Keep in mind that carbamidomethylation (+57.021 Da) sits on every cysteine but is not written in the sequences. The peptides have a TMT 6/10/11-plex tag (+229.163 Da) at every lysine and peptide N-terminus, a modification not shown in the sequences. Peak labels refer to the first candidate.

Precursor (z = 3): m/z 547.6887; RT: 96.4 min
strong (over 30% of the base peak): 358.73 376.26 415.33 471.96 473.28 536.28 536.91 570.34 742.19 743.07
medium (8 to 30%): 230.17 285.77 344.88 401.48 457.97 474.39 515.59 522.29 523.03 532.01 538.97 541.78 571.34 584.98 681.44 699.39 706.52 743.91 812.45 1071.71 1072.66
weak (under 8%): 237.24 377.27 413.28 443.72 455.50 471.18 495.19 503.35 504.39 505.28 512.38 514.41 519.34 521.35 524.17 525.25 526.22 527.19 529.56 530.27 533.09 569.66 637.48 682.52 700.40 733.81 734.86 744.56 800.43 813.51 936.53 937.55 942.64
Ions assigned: y2 2+ = 237.24 | y3 2+ = 285.77 | b2 2+ = 358.73 | y1 = 376.26 | y1 iso1 = 377.27 | b3 2+ = 415.33 | b4 2+ = 471.96 | y2 = 473.28 | y2 iso1 = 474.39 | b5 2+ = 536.28 | precursor-H2O 3+ = 541.78 | y3 = 570.34 | y3 iso1 = 571.34 | b6 2+ = 584.98 | y4 = 699.39 | y4 iso1 = 700.40 | y5 = 812.45 | y5 iso1 = 813.51 | b4 = 942.64 | b5 = 1071.71 | b5 iso1 = 1072.66
ID: KEIIEPPK - 99%
Modified residues: only the fixed ones; Calculated mass: 1640.0481 Da; Precursor mass error: -2.3 ppm; Bond coverage: 6 of 7; Measured neutral mass: 1640.044 Da; Peptide ends: one end was not made by the enzyme

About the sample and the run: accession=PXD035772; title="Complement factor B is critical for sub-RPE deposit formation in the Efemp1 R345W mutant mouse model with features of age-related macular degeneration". The sample is from Mus musculus. Proteolysis was carried out with trypsin. The instrument was Orbitrap Fusion Lumos, and the fragmentation method was CID. The fragment scans are low resolution (about ±0.5 m/z).